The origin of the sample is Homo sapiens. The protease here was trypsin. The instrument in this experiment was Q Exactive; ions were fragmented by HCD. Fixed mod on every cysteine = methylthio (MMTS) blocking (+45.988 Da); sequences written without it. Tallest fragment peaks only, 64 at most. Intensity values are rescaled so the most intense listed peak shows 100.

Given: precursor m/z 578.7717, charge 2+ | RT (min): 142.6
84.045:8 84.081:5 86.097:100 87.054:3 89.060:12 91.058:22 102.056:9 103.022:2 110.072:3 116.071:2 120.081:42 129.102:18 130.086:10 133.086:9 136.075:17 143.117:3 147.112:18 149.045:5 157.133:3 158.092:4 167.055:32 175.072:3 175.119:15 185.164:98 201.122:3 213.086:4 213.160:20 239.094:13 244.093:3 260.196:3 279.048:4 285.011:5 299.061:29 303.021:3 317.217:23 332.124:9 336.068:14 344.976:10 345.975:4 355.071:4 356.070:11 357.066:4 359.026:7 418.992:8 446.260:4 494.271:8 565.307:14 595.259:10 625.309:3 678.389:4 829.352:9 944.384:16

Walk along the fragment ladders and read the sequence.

Neutral precursor mass: 1155.529 Da, from m/z 578.7717 at charge 2+.

y series (read from the C-terminus; start 19.018, water plus a proton):
y1 147.112: +128.094 = K
y2 260.196: +113.084 = L/I
y3 317.217: +57.021 = G
y4 446.260: +129.043 = E
y5 595.259: +148.999 = C(+45.99)
y7 829.352: +234.093 = maybe A + Y, or F + S, or H + P; order not shown
y8 944.384: +115.032 = D
Intact peptide (MH+) less the final y ion: 212.15 = maybe L/I + V; order not shown

Combined: <212.15>D<234.093>CEGLK. These steps give only the mass of each gap. Read L as L or I.

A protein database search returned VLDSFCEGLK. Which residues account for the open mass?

VL accounts for the 212.15 gap (calc. 212.152).
SF accounts for the 234.093 gap (calc. 234.100).
The whole peptide comes to 1155.530 Da, against 1155.529 measured.

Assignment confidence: 99%
Identified fragments: 147.11: y1 | 260.20: y2 | 317.22: y3 | 446.26: y4 | 595.26: y5 | 829.35: y7 | 944.38: y8 | 213.16: b2 | 129.10: y1-H2O | 130.09: y1-NH3 | 185.16: a2 | 279.05: int(CE) | 336.07: int(CEG) | 84.05: imm E-H2O | 84.08: imm K-NH3 | 86.10: imm L/I | 102.06: imm E | 120.08: imm F